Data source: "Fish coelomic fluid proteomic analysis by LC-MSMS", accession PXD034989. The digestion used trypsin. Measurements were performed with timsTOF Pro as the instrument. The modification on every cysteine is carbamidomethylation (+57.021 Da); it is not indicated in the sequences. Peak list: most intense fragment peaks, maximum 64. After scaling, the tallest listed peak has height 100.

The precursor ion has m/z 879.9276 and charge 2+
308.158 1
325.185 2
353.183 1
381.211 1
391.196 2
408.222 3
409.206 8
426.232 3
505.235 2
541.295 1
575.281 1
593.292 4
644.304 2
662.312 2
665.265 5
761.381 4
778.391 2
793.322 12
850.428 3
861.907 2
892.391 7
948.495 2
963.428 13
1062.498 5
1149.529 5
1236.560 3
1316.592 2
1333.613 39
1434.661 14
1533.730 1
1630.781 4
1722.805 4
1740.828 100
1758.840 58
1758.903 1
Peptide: QPVTPSSVAVQCSENR, high
Share of listed intensity explained: 61%; Bonds covered: 12 of 15; Order not fixed by the main ion series: S13-R16
Fragment matches: {"b3-NH3": 308.158, "b3": 325.185, "b4-H2O": 408.222, "b4-NH3": 409.206, "b4": 426.232, "y4": 505.235, "internal PSSVAV": 541.295, "b6-NH3": 593.292, "y5": 665.265, "y6": 793.322, "b9-NH3": 850.428, "y7": 892.391, "y8": 963.428, "y9": 1062.498, "y10": 1149.529, "y11": 1236.560, "y12-NH3": 1316.592, "y12": 1333.613, "y13": 1434.661, "y14": 1533.730, "y15": 1630.781, "p": 1758.840}